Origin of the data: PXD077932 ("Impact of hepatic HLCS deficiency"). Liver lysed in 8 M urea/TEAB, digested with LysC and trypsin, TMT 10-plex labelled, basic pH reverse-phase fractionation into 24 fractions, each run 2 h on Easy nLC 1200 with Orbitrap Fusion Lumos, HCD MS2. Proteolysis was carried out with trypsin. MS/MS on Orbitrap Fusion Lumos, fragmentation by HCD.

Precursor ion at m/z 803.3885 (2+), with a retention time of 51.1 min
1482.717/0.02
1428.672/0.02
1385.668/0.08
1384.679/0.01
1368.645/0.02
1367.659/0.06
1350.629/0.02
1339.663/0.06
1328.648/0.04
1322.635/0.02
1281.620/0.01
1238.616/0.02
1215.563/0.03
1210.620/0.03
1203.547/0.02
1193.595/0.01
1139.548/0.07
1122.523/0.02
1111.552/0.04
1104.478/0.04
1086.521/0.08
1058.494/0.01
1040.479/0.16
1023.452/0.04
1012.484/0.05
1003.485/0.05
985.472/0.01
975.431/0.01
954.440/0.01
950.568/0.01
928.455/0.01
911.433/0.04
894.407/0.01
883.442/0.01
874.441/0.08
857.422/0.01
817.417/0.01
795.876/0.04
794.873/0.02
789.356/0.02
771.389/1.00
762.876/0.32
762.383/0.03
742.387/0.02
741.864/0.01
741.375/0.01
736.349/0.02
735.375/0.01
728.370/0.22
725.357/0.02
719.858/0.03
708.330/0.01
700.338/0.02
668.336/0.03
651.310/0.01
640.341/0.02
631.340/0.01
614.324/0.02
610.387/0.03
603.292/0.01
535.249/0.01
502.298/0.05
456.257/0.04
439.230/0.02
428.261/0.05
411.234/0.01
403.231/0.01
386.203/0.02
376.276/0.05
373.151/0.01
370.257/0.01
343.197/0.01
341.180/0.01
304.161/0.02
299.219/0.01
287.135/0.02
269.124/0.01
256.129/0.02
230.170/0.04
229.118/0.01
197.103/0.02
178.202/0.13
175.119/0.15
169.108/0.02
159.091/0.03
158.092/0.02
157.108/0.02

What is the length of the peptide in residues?
Peptide length = 13 residues.

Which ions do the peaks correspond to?
157.108 is y1-H2O, 158.092 is y1-NH3, 159.091 is imm W, 175.119 is y1, 197.103 is b2-NH3, 287.135 is y2-NH3, 299.219 is a3, 304.161 is y2, 386.203 is y3-NH3, 403.231 is y3, 428.261 is a4, 439.230 is b4-NH3, 456.257 is b4, 502.298 is y4, 603.292 is b5, 631.340 is y5, 668.336 is b6-CH4SO, 725.357 is b7-CH4SO, 771.389 is parent-CH4SO^2+, 789.356 is b7, 794.873 is parent-NH3^2+, 817.417 is y6, 857.422 is y7-NH3, 874.441 is y7, 911.433 is b8-CH4SO, 975.431 is b8, 985.472 is y8-H2O, 1003.485 is y8, 1040.479 is b9-CH4SO, 1086.521 is y9-CH4SO, 1104.478 is b9, 1139.548 is b10-CH4SO, 1203.547 is b10, 1215.563 is y10-CH4SO, 1238.616 is b11-CH4SO, 1328.648 is y11-CH4SO, 1367.659 is b12-CH4SO, 1385.668 is y12-CH4SO

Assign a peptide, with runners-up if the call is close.
RGLEM(ox)EGWEVVER
Confidence: very strong, 99%

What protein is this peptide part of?
DnaJ homolog subfamily C member 11 (Dnajc11, Q5U458), residues 84 to 96.

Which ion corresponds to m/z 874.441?
m/z 874.441 corresponds to y7, i.e. the last 7 residues (GWEVVER), charge 1+.